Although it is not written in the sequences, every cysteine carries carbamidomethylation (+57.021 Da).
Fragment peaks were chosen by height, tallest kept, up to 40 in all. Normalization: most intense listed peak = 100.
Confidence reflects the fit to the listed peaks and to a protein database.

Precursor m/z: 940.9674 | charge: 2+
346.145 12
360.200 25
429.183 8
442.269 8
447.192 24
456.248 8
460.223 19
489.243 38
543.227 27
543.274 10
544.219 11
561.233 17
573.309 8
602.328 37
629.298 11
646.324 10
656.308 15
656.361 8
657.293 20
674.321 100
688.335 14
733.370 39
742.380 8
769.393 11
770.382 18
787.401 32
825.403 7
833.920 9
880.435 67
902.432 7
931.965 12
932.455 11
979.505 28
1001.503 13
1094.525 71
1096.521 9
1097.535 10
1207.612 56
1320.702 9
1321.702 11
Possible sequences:
  DVMTNLIDVFMLEANR | secure
Modifications: none | Formula: C81H133N21O26S2 | Calculated mass: 1879.9172 Da | Precursor mass error: +1.6 ppm | Explained intensity: 90% | Bonds covered: 12 of 15 | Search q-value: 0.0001 | Observed mass: 1879.920 Da
Labelled peaks:
346.145: b3
360.200: y3
429.183: b4-H2O
442.269: TNLI internal
447.192: b4
456.248: NLID internal
460.223: MTNL internal
489.243: y4
543.227: b5-H2O
561.233: b5
602.328: y5
646.324: a6
656.308: b6-H2O
657.293: b6-NH3
674.321: b6
733.370: y6
769.393: b7-H2O
770.382: b7-NH3
787.401: b7
825.403: y14-NH3²⁺
833.920: y14²⁺
880.435: y7
902.432: b8
931.965: p-H2O²⁺
932.455: p-NH3²⁺
979.505: y8
1001.503: b9
1094.525: y9
1207.612: y10
1320.702: y11
1321.702: y11 isotope

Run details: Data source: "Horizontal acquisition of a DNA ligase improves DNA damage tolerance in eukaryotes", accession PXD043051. Sample species: Adineta vaga. Peptides were produced with trypsin as the protease. Acquisition was done on timsTOF Pro.